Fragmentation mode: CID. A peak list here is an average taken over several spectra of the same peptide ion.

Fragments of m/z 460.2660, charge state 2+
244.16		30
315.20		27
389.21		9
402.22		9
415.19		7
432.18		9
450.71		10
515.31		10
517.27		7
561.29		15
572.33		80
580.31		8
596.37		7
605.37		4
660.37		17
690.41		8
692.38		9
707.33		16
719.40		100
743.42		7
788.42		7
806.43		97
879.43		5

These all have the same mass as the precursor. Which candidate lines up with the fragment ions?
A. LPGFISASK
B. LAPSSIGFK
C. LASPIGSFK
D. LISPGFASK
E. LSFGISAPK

E.

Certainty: 0.99
Explained peaks: y2 = 244.16, y3 = 315.20, y4 = 402.22, y5 = 515.31, y6 = 572.33, y7 = 719.40, y8 = 806.43, y8-H2O = 788.42